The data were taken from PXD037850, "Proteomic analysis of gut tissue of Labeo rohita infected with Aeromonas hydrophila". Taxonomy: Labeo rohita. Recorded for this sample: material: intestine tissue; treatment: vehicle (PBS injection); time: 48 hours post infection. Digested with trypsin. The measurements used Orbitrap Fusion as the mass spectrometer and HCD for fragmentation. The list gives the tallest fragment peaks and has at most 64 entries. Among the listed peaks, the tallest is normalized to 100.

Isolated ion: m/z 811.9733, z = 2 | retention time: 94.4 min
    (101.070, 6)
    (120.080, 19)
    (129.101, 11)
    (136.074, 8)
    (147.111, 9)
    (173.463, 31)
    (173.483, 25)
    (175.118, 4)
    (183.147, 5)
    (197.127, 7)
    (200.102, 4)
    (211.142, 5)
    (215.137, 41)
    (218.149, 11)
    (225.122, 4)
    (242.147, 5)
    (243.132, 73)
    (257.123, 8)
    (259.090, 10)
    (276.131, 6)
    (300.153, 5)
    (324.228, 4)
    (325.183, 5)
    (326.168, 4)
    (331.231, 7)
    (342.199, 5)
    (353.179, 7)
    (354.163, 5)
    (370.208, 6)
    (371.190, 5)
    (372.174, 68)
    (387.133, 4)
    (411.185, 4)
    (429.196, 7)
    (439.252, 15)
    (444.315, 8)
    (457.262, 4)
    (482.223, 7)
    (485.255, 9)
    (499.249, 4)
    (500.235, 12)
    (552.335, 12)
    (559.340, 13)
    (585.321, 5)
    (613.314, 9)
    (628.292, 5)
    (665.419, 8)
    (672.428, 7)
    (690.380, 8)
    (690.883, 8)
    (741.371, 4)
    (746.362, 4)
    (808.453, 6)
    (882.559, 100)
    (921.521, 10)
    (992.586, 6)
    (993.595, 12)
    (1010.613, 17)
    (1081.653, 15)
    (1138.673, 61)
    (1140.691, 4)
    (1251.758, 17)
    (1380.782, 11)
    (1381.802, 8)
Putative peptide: IEELGAQPLIDLIAK, 99%
PTMs: none
Formula: C74H127N17O23
Matched intensity: 74%
Cleavages seen: 12 of 14
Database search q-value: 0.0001
Measured neutral mass: 1621.932 Da
Residues whose order the peaks leave open: I1-E2, P8-L9
Assigned peaks: {"immonium Q": 101.070, "y1-H2O": 129.101, "y1": 147.111, "internal-PL-CO": 183.147, "internal-AQ": 200.102, "internal-PL": 211.142, "a2": 215.137, "y2": 218.149, "b2-H2O": 225.122, "internal-LGA": 242.147, "b2": 243.132, "internal-GAQ": 257.123, "internal-EE": 259.090, "internal-ELG": 300.153, "internal-PLI": 324.228, "y3": 331.231, "internal-LID": 342.199, "b3-H2O": 354.163, "internal-LGAQ": 370.208, "internal-ELGA": 371.190, "b3": 372.174, "internal-EELG": 429.196, "internal-PLID": 439.252, "y4": 444.315, "a4": 457.262, "b4": 485.255, "internal-PLIDL": 552.335, "y5": 559.340, "a6": 585.321, "b6": 613.314, "internal-PLIDLI": 665.419, "y6": 672.428, "b7": 741.371, "y8": 882.559, "y9-NH3": 993.595, "y9": 1010.613, "y10": 1081.653, "y11": 1138.673, "y12": 1251.758}